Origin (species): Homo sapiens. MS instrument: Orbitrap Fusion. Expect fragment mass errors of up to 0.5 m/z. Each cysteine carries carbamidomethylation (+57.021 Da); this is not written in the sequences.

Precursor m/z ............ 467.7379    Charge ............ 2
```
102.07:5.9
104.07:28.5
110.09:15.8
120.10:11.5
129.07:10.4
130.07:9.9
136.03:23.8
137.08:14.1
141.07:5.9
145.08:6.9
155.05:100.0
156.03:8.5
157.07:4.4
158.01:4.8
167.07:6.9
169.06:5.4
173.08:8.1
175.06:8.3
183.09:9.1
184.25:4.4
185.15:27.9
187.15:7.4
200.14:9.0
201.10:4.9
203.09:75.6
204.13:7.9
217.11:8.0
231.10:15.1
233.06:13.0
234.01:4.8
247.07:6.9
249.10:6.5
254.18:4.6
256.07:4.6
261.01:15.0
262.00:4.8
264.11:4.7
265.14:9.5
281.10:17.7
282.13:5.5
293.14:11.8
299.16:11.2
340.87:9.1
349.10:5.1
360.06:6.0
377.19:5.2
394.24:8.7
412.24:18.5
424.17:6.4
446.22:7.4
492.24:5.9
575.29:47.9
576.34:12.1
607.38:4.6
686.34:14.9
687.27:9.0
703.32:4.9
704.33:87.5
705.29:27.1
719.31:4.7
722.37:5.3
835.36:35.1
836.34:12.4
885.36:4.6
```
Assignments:
y1+ 185.15
y2+ 299.16
y3+ 412.24
y4+ 575.29
y5+ 704.33
y6+ 835.36
b2+ 231.10
b3+ 360.06
y1-H2O+ 167.07
y2-H2O+ 281.10
y3-H2O+ 394.24
y5-H2O+ 686.34
a2+ 203.09
a6+ 722.37
imm M 104.07
imm Y 136.03
y4+ 13C 576.34
y5+ 13C 705.29
y6+ 13C 836.34
Likeliest peptide: VMEYINR(+10.01)
Reliability: 99%
Monoisotopic mass: 933.4618 Da; Precursor error: -0.5 ppm; Share of listed intensity explained: 53%; From protein: Clathrin heavy chain 1 (CLTC, Q00610); Residues: 1040-1046; Protein's organism: Homo sapiens; Measured neutral mass: 933.461 Da; Order not fixed by the main ion series: none